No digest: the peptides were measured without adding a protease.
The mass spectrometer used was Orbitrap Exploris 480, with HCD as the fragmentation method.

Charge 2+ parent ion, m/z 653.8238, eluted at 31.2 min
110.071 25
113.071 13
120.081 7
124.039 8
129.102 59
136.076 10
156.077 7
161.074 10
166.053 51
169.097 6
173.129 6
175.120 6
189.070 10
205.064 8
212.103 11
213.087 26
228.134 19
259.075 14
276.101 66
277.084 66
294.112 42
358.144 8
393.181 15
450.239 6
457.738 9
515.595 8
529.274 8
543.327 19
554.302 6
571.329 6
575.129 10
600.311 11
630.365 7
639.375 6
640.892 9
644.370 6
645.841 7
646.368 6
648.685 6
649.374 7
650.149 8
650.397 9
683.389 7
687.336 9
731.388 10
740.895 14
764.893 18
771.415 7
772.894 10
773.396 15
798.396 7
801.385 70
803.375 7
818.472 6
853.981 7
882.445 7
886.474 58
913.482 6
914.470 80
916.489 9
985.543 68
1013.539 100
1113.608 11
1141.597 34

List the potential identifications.
SDRVAASNIVQM(ox)
Confidence: firm
Competing matches: none

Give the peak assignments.
m/z 166.05: y1
m/z 294.11: y2
m/z 393.18: y3
m/z 529.27: b5
m/z 600.31: b6
m/z 687.34: b7
m/z 801.39: b8
m/z 914.47: b9
m/z 457.74: b9 2+
m/z 1013.54: b10
m/z 1141.60: b11
m/z 276.10: y2-H2O
m/z 277.08: y2-NH3
m/z 773.40: a8
m/z 886.47: a9
m/z 985.54: a10
m/z 1113.61: a11
m/z 228.13: internal NI

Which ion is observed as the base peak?
The ion observed at m/z 1013.539 is b10. It represents the first 10 residues (SDRVAASNIV), charge 1+.

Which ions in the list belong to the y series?
y1, y2 and y3.